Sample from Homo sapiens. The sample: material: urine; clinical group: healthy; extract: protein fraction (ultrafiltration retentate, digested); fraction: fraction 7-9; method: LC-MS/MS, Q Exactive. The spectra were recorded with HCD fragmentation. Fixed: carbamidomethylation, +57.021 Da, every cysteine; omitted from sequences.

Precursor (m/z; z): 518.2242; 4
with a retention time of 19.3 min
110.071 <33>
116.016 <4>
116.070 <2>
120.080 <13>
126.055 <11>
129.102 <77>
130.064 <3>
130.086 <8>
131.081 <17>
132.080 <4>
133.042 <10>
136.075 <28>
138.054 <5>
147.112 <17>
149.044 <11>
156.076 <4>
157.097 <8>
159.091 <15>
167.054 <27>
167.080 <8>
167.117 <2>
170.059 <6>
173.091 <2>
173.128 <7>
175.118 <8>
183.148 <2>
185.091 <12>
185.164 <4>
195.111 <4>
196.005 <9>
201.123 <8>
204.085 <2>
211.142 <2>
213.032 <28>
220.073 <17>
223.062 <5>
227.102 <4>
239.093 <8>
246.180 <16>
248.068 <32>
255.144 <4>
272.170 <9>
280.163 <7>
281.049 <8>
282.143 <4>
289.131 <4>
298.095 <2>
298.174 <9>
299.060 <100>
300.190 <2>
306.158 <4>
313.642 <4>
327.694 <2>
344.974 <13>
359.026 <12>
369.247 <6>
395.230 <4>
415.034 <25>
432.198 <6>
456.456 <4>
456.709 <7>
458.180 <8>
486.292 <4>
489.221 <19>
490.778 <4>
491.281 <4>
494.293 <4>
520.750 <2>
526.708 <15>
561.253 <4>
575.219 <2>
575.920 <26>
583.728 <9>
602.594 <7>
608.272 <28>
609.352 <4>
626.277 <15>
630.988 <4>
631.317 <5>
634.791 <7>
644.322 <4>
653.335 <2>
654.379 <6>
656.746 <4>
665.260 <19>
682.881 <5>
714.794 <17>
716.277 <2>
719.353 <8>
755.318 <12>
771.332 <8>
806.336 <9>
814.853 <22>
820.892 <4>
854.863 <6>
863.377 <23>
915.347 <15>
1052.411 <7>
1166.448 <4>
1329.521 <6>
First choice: SCPPSLVYNHCEHGCPR
Estimated confidence: 99%
PTMs: only the fixed ones
Elemental formula: C85H128N28O27S3
Species: Homo sapiens
Ions assigned: 110.071 = imm(H), 133.042 = imm(C(cam)), 136.075 = imm(Y), 175.118 = y1, 220.073 = a2, 248.068 = b2, 255.144 = y2-NH3, 272.170 = y2, 280.163 = internal-PSL-H2O, 282.143 = internal-PPS, 298.174 = internal-PSL, 300.190 = internal-SLV, 313.642 = y5^2, 432.198 = y3, 456.456 = y15^4, 456.709 = y15^4 13C, 458.180 = y7^2, 489.221 = y4, 494.293 = internal-PPSLV, 526.708 = y8^2, 575.219 = y9-NH3^2, 575.920 = y14^3, 583.728 = y9^2, 608.272 = y15^3, 626.277 = y5, 656.746 = y10-NH3^2, 665.260 = y10^2, 714.794 = y11^2, 755.318 = y6, 771.332 = y12^2, 806.336 = y13-NH3^2, 814.853 = y13^2, 854.863 = y14-NH3^2, 863.377 = y14^2, 915.347 = y7, 1052.411 = y8, 1166.448 = y9, 1329.521 = y10